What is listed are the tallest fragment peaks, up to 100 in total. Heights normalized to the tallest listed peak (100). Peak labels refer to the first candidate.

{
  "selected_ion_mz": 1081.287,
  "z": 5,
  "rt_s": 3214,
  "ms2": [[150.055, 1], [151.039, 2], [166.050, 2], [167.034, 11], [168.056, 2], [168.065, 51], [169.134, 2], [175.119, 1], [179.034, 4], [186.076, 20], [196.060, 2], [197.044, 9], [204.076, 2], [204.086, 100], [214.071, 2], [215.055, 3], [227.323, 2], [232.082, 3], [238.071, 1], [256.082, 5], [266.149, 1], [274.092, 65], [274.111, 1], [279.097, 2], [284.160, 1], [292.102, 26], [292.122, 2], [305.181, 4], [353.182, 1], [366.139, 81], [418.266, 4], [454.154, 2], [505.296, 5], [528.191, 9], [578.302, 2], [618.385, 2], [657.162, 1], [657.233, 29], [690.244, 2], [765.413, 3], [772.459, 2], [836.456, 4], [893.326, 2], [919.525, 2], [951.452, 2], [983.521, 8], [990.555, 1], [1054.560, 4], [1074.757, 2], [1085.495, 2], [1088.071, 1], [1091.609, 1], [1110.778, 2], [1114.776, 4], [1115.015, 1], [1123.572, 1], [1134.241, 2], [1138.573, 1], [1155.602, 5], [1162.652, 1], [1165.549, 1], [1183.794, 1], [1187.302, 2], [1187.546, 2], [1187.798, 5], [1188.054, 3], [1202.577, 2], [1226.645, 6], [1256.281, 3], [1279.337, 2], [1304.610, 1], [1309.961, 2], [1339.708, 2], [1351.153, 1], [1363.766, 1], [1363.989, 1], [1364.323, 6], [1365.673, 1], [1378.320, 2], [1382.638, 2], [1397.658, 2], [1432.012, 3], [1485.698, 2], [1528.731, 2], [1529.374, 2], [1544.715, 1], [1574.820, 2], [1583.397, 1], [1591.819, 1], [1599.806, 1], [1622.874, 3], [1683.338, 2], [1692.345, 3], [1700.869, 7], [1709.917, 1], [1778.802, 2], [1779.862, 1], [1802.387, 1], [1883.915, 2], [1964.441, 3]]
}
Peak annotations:
305.181: y3 +GTK
418.266: y4 +L
505.296: y5 +S
618.385: y6 +L
765.413: y7 +M(ox)
836.456: y8 +A
983.521: y9 +F
1054.560: y10 +A
1155.602: y11 +T
1226.645: y12 +A
1339.708: y13 +I
1622.874: y16 +PVS
1709.917: y17 +S
578.302: b5
772.459: y8-64
919.525: y9-64
990.555: y10-64
1091.609: y11-64
1138.573: y11-17
1162.652: y12-64
1365.673: y26-18(2+)
168.065: HexNAc-2H2O
186.076: HexNAc-H2O
204.086: HexNAc
274.092: NeuAc-H2O
292.102: NeuAc
366.139: HexHexNAc
528.191: Hex2HexNAc
657.233: HexHexNAcNeuAc
1134.241: Y1(3+)
1309.961: Y4(3+)
1363.989: Y5(3+)
1700.869: Y1(2+)
1802.387: Y2(2+)
1964.441: Y4(2+)
266.149: int. SPV-18
284.160: int. SPV
1364.323: Y5(3+) 13C
Best match: QLAHQSN(HexNAc4Hex5NeuAc2)STNIFFSPVSIATAFAM(ox)LSLGTK
Confidence: 90%
Mods: an N-glycan of composition HexNAc4Hex5NeuAc2 on N7 and oxidation on M24
Matched intensity: 77%
Bond coverage: 14 of 29
Precursor neutral mass: 5401.399 Da

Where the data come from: Experimental condition: material: plasma. The protease here was trypsin. Ion dissociation was performed by HCD.